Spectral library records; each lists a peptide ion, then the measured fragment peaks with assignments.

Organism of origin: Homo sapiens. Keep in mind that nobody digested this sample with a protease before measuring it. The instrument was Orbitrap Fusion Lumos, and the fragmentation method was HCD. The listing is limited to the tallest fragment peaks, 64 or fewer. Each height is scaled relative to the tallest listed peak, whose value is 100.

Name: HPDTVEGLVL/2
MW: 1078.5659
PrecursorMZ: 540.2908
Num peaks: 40
110.0715 1 H immonium
132.1020 12 y1
143.1180 1
185.1650 1
231.1704 20 y2
235.1190 7 b2
243.1341 2
332.1355 2 b3-H2O
340.1554 5 b6²⁺
368.6666 8 b7²⁺
383.7059 3
418.2660 1
425.2090 2 b8²⁺
437.2148 1
451.1942 1 b4
474.8087 1
532.2513 2 b5-H2O
542.2469 1 int. PDTVE
550.2626 5 b5
599.2677 1 int. PDTVEG
661.2948 2 b6-H2O
679.3044 5 b6
684.3566 2
694.3420 2
708.3333 1 a7
712.3513 4
718.3174 8 b7-H2O
718.3877 1
719.3920 2
736.3268 67 b7
803.4048 5
805.3843 1
818.4561 2
821.4161 21 a8
831.4002 21 b8-H2O
849.4109 100 b8
902.4733 1
920.4840 3 a9
930.4678 5 b9-H2O
948.4796 16 b9
Match probability: 99%

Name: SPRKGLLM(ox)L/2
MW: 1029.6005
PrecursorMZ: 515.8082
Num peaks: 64
120.0809 8
129.1024 5
132.1015 2 y1
136.0757 10
147.1125 2
165.0547 8
171.1125 2
180.1017 2
182.0813 19
187.1440 12
197.1280 2
215.1391 14 y2-CH4SO
233.1313 2
261.1270 6 y2-H2O
279.1373 16 y2
285.1848 3
299.1714 3
302.1969 4
361.7184 3
362.7454 7
376.7427 10 b7²⁺
385.2381 5
392.2199 3 y3
403.2556 3
404.2636 11
409.2557 2
409.7509 2
415.2485 5 y7-NH3²⁺
418.2611 67
427.2659 9
429.7346 2
436.2631 5
450.2602 13 b8²⁺
459.2654 28
460.8051 4
468.8021 3
469.2898 2 b4
474.8024 7
483.8085 100 parent-CH4SO²⁺
492.8045 5
500.8021 3
506.8022 7 parent-H2O²⁺
508.2945 2 b5-H2O
522.2203 2
602.3141 3
611.3996 4 a6
622.3697 2 b6-NH3
639.3939 13 b6
650.3627 2
721.3892 2
724.4854 9 a7
731.3748 3
736.4238 2
739.3525 3
749.3840 12
752.4783 33 b7
815.4413 3
817.4240 2
820.4581 3
830.4413 2
848.4509 7
858.4454 4
886.4233 4
899.5120 2 b8
Match probability: 95%

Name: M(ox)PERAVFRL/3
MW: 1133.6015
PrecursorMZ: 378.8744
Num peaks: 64
120.0809 9 F immonium
125.0711 3
129.1024 10
132.1020 9 y1
136.0758 10
143.1179 3
153.1022 4
165.0547 4
182.0813 6
187.1078 11
187.1442 23
201.1237 4
227.1027 4
233.6243 5
287.1506 3
288.2029 3 y2
313.8434 4
319.8470 100
322.1875 10
324.7002 5
329.5006 5
329.8628 3 y8³⁺
337.8590 11
357.2188 4
357.5417 73 parent-CH4SO³⁺
381.2420 9 y6²⁺
385.2635 5
386.2357 5
389.2218 9
390.7112 5
394.2142 6
394.2686 5
404.2408 5
421.2566 3
429.2352 4
435.2715 38 y3
436.7588 3 y7-H2O²⁺
436.8134 3
437.7484 42
439.2379 4
445.7639 17 y7²⁺
450.7563 16
459.8162 10
461.7529 8
464.2253 9
464.7541 3
470.7539 3
485.7777 6 y8-NH3²⁺
492.2923 3
493.2846 3
494.2906 44 y8²⁺
513.3148 6
520.2510 5
527.2960 3
534.3402 8 y4
538.2892 8
560.3672 3
605.3776 11 y5
628.3406 8
688.4633 5
780.4163 7
787.5305 3
790.5300 4
873.4962 3 y7-NH3
Match probability: 99%

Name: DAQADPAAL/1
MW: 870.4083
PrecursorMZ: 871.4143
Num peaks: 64
115.0863 5 int. AA-CO
127.0863 6
129.1023 14
136.0614 6
136.0753 8
141.1022 16 int. PA-CO
143.0815 6 int. AA
152.0565 5
155.0811 5
159.0759 8 a2
169.0971 46 int. PA
171.0765 13
178.2146 9
183.0760 6
186.1240 5
187.0712 16 b2
187.1075 4
200.1031 14 int. AQ
203.1388 11 y2
204.0974 6
213.0865 5 int. DP
224.1024 4
226.1184 4
240.1341 42 int. PAA
274.1755 7 y3
284.1237 26 int. ADP
297.1190 17
298.1035 11
298.1393 4
299.1341 9
315.1296 59 b3
327.1315 4
327.1661 4
341.1464 7
355.1242 5
355.1610 30 int. ADPA
369.1402 6 b4-NH3
371.2286 100 y4
386.1665 23 b4
395.1191 4
412.1816 4 int. QADP
413.1306 4
414.1622 5
426.1989 13
455.1874 5
466.1935 5
483.1825 8 b5-H2O
483.2193 6
484.1684 7 b5-NH3
486.2565 10 y5
501.1942 18 b5
554.2558 7
642.3573 6
651.2736 8 b7-H2O
655.4116 5
669.2842 16 b7
714.4327 4
722.3094 6 b8-H2O
740.3193 19 b8
742.4265 5
756.4409 5
827.4803 4
842.4761 7
843.4766 45
Match probability: 99%